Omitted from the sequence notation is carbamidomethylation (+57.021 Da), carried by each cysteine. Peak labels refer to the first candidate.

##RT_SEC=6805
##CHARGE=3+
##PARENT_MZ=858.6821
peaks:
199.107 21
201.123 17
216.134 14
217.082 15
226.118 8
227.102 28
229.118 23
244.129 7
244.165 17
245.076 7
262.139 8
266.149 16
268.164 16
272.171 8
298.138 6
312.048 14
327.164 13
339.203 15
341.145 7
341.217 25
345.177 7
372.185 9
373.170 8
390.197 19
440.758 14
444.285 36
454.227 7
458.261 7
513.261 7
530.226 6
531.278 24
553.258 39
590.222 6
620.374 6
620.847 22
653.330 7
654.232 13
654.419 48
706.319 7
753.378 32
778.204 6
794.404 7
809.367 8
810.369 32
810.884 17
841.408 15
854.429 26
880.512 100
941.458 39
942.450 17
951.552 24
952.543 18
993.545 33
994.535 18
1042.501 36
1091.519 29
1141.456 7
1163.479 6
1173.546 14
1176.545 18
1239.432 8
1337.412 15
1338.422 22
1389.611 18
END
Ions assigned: 244.129 (y2-H2O), 262.139 (y2), 341.145 (internal-PDQ), 372.185 (y3-H2O), 373.170 (y3-NH3), 390.197 (y3), 553.258 (y4), 753.378 (y6), 854.429 (y7), 941.458 (y8), 1042.501 (y9), 1173.546 (y10), 1389.611 (y12)
Peptide matches:
1. QSS(ph)PDQVS(ph)PVSEMTSTSLYQDK: low, 60%
2. QS(ph)SPDQVS(ph)PVSEMTSTSLYQDK: very low, 20%
Neutral mass: 2573.024 Da

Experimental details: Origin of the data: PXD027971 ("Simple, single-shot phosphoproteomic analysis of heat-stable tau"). The study's record names Macaca mulatta and Rattus norvegicus. Conditions of this sample: material: dorsolateral prefrontal cortex; time: 15.5 years of age; age group: young; extract: heat-stable fraction, TiO2 phosphopeptide enrichment. Digestion of the proteins employed trypsin. Acquisition instrument: Q Exactive.